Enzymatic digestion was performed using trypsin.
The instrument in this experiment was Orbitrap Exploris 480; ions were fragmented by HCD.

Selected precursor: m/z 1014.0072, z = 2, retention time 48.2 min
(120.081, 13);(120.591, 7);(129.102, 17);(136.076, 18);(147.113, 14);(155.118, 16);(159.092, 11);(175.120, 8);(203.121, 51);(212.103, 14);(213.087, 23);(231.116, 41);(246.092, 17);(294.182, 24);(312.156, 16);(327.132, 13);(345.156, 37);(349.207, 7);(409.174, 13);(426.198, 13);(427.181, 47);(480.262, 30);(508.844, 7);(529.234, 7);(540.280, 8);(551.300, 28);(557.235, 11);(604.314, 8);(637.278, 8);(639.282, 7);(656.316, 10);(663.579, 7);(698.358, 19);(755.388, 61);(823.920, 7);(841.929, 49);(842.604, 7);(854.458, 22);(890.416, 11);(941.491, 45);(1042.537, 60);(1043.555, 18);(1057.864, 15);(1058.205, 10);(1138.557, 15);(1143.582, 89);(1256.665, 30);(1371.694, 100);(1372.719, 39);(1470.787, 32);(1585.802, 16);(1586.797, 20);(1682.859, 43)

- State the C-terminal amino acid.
  Residue: lysine (K).

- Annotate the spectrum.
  [(1371.694, "y12"), (1143.582, "y10"), (755.388, "y6"), (1042.537, "y9"), (203.121, "a2"), (841.929, "y15²⁺"), (427.181, "internal-PDVD"), (941.491, "y8"), (1682.859, "y15"), (231.116, "b2"), (345.156, "b3"), (1470.787, "y13"), (1256.665, "y11"), (480.262, "y3"), (551.300, "y4"), (294.182, "y2"), (213.087, "internal-PD"), (854.458, "y7"), (1586.797, "y14 13C"), (698.358, "y5"), (246.092, "internal-MN"), (129.102, "y1-H2O"), (1585.802, "y14"), (312.156, "internal-PDV"), (212.103, "internal-NP"), (147.113, "y1"), (120.081, "Imm-F"), (327.132, "internal-NPD"), (426.198, "internal-NPDV"), (557.235, "b5"), (159.092, "Imm-W"), (656.316, "b6"), (639.282, "b6-NH3")]

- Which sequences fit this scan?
  * VMNPDVDLTTSVGFAWFK (0.99)

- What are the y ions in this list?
  y1, y2, y3, y4, y5, y6, y7, y8, y9, y10, y11, y12, y13, y14 and y15.

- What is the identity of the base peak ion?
  The annotation at m/z 1371.694 is y12, which stands for the last 12 residues (DLTTSVGFAWFK), charge 1+.

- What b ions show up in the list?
  b2, b3, b5 and b6.

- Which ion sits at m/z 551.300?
  Peak at m/z 551.300, assigned y4: the last 4 residues (AWFK), charge 1+.